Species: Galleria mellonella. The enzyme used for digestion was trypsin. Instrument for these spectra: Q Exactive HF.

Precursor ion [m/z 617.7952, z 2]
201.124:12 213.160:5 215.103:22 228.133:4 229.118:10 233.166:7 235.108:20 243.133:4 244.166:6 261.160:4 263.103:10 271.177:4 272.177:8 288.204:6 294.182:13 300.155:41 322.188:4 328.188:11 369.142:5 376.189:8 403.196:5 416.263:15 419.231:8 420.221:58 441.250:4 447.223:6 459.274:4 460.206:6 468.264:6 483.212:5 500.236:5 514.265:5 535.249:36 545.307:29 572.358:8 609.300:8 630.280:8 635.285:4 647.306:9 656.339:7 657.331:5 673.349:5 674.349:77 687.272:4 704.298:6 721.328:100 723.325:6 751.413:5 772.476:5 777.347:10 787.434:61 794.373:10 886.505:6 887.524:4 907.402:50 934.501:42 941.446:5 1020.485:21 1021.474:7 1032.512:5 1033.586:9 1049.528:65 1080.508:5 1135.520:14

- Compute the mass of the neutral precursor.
  1233.576 Da, where the mass equals 2 times (m/z − 1.00728).

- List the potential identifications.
  VDLWWDGSTR
Confidence: probable

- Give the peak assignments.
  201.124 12 unknown
213.160 5 unknown
215.103 22 b2
228.133 4 unknown
229.118 10 unknown
233.166 7 unknown
235.108 20 unknown
243.133 4 unknown
244.166 6 unknown
261.160 4 unknown
263.103 10 unknown
271.177 4 unknown
272.177 8 unknown
288.204 6 unknown
294.182 13 unknown
300.155 41 unknown
322.188 4 unknown
328.188 11 b3
369.142 5 unknown
376.189 8 unknown
403.196 5 y4-NH3
416.263 15 unknown
419.231 8 unknown
420.221 58 y4
441.250 4 unknown
447.223 6 unknown
459.274 4 unknown
460.206 6 unknown
468.264 6 unknown
483.212 5 unknown
500.236 5 unknown
514.265 5 b4
535.249 36 y5
545.307 29 unknown
572.358 8 unknown
609.300 8 unknown
630.280 8 unknown
635.285 4 unknown
647.306 9 unknown
656.339 7 unknown
657.331 5 unknown
673.349 5 unknown
674.349 77 unknown
687.272 4 unknown
704.298 6 y6-NH3
721.328 100 y6
723.325 6 unknown
751.413 5 unknown
772.476 5 unknown
777.347 10 unknown
787.434 61 unknown
794.373 10 unknown
886.505 6 unknown
887.524 4 unknown
907.402 50 y7
934.501 42 unknown
941.446 5 unknown
1020.485 21 y8
1021.474 7 unknown
1032.512 5 unknown
1033.586 9 unknown
1049.528 65 unknown
1080.508 5 unknown
1135.520 14 y9
Likely interfering peptide: ALDFIEEQLR, charge 2, m/z 617.33; its peaks: 288.20 y2; 300.16 b3; 416.26 y3; 447.22 b4; 545.31 y4; 674.35 y5; 787.43 y6; 934.50 y7; 1049.53 y8